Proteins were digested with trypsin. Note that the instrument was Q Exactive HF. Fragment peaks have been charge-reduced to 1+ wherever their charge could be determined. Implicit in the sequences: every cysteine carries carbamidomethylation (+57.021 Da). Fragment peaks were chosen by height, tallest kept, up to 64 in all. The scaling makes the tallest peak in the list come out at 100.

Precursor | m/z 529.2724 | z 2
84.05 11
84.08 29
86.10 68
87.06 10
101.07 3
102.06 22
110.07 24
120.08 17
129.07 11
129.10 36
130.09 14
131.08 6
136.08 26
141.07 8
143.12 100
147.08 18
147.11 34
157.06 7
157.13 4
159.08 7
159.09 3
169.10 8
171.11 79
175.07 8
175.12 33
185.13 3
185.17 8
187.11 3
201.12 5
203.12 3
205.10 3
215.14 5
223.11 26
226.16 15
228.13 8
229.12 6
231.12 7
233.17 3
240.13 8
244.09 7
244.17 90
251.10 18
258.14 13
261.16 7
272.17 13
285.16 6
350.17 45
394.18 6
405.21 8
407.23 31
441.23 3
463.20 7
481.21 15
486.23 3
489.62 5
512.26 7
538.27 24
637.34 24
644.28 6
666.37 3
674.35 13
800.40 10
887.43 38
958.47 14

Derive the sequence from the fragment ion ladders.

For precursor m/z 529.2724 and charge 2+: neutral mass 1056.530 Da.

With water plus a proton (19.018) as the starting point, the y ladder from the C-terminus reads:
y1 147.11: +128.09 = K
y2 244.17: +97.06 = P
y3 407.23: +163.06 = Y
y4 538.27: +131.04 = M
y5 637.34: +99.07 = V
y6 800.40: +163.06 = Y
y7 887.43: +87.03 = S
y8 958.47: +71.04 = A
Beyond the last y ion, up to the whole peptide (MH+): 99.07 = V

b ladder from the N-terminus, baseline proton = 1.007:
b2 171.11: +170.10 = possibly A + V, or G + L/I
b3 258.14: +87.03 = S

The peptide VASYVMYPK is the match, with a theoretical mass of 1056.531 Da.

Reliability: 0.99
Explained peaks:
imm(K-NH3) 84.08
y(1)-H2O 129.10
y(1)-NH3 130.09
int(AS-CO) 131.08
imm(Y) 136.08
int(AS-H2O) 141.07
a(2) 143.12
y(1) 147.11
int(AS) 159.08
b(2) 171.11
int(VM-CO) 203.12
int(SY-CO) 223.11
y(2)-H2O 226.16
int(VM) 231.12
b(3)-H2O 240.13
y(2) 244.17
int(SY) 251.10
b(3) 258.14
int(SYV) 350.17
int(YVM) 394.18
y(3) 407.23
int(SYVM) 481.21
y(4) 538.27
y(5) 637.34
y(6) 800.40
y(7) 887.43
y(8) 958.47